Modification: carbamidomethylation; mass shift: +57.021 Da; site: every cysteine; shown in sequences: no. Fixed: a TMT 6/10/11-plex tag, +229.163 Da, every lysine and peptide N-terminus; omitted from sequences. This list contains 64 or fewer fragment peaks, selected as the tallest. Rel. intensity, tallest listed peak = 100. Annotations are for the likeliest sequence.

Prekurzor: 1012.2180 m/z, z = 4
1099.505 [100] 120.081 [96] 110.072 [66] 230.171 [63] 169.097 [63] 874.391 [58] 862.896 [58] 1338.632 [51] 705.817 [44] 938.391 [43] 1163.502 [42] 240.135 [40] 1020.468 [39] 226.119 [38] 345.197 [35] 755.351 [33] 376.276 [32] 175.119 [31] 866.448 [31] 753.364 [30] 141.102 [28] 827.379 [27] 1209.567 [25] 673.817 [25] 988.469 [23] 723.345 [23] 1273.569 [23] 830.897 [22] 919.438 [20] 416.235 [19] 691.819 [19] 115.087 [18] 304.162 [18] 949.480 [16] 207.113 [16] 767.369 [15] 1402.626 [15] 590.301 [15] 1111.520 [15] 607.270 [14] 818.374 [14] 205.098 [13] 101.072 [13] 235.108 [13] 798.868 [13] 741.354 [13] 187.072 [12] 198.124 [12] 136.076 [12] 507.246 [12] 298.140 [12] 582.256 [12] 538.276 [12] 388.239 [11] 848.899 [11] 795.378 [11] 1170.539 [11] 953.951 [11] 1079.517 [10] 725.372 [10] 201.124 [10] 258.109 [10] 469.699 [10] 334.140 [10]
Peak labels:
- 175.119: y(1)
- 304.162: y(2)
- 607.270: y(5)
- 938.391: y(8)
- 469.699: y(8)^2
- 1163.502: y(10)
- 582.256: y(10)^2
- 1402.626: y(13)
- 345.197: b(1)
- 416.235: b(2)
- 590.301: b(4)
- 753.364: b(5)
- 866.448: b(6)
- 1273.569: b(9)
- 705.817: b(10)^2
- 755.351: b(11)^2
- 798.868: b(12)^2
- 827.379: b(13)^2
- 862.896: b(14)^2
- 919.438: b(15)^2
- 1020.468: b(17)^2
- 874.391: y(8)-CH4SO
- 1099.505: y(10)-CH4SO
- 1170.539: y(11)-CH4SO
- 1338.632: y(13)-CH4SO
- 949.480: b(7)-CH4SO
- 1209.567: b(9)-CH4SO
- 818.374: b(13)-H2O^2
- 953.951: b(16)-H2O^2
- 1111.520: b(19)-H2O^2
- 388.239: a(2)
- 725.372: a(5)
- 141.102: internal AP-CO
- 169.097: internal AP
- 187.072: internal GE
- 198.124: internal PQ-CO
- 201.124: internal LS
- 205.098: internal FG
- 207.113: internal SF-CO
- 226.119: internal PQ
- 235.108: internal SF
- 240.135: internal APA
- 258.109: internal GEA
- 298.140: internal EAP
- 334.140: internal FGE
- 101.072: Imm-Q
- 110.072: Imm-H
- 120.081: Imm-F
- 136.076: Imm-Y
- 230.171: whole tag
Putative peptide: DASSYLM(+15.99)MEHVSGALSDLSFGEAPAAPQPSM(+15.99)SSEER, 85% / DASSYLMM(+15.99)EHVSGALSDLSFGEAPAAPQPSM(+15.99)SSEER, 10%
The site of the modification is ambiguous.
Modifications: oxidation on M7 and oxidation on M31; Monoisotopic mass: 4044.8230 Da; Precursor mass error: +4.9 ppm; Share of listed intensity explained: 85%; Cleavages seen: 19 of 35; Source protein: Glycogenin-1 (Gyg1, Q9R062); Protein positions: 269-304; Measured neutral mass: 4044.843 Da; Stretches of unproven order: M7-E9, S16-D17, L18-A23, P24-A26, P27-Q28, P29-M31, S32-E34

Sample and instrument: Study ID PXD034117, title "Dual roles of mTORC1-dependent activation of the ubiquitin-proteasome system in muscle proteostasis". The sample comes from Mus musculus. Sample conditions: material: skeletal muscle. The proteins had been digested by trypsin. Instrument = Q Exactive HF.